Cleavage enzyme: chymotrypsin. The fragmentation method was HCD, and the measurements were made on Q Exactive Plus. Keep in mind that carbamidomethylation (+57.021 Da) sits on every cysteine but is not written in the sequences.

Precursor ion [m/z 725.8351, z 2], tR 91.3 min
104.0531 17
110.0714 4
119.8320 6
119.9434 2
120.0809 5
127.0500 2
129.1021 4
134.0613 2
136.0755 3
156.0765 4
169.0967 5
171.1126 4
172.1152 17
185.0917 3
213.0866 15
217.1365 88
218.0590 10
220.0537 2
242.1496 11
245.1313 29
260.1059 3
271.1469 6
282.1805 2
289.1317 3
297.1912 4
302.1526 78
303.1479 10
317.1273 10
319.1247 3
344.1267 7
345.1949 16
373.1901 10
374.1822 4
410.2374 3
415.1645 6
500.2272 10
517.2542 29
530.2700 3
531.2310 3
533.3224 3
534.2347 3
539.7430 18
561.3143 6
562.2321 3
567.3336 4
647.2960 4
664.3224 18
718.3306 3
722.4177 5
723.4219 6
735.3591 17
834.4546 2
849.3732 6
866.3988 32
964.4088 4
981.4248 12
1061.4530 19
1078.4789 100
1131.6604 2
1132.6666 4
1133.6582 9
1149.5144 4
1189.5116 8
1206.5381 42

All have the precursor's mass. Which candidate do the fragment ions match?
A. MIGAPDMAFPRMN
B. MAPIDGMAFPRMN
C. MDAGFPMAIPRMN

The answer is A. The b and y ion matches total 12 for A, 4 for B and 1 for C.

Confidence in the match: 99%
Ion assignments:
imm. M	104.0531
imm. F	120.0809
internal AP	169.0967
internal IG	171.1126
internal PD-CO	185.0917
internal PD	213.0866
a2	217.1365
internal IGA	242.1496
b2	245.1313
b3	302.1526
internal PDM	344.1267
a4	345.1949
b4	373.1901
internal APDM	415.1645
y4-NH3	500.2272
y4	517.2542
y9-NH3 2+	531.2310
y9 2+	539.7430
internal PDMAF	562.2321
y5-NH3	647.2960
y5	664.3224
y6-NH3	718.3306
y6	735.3591
y7-NH3	849.3732
y7	866.3988
y8	981.4248
y9-NH3	1061.4530
y9	1078.4789
y10	1149.5144
y11-NH3	1189.5116
y11	1206.5381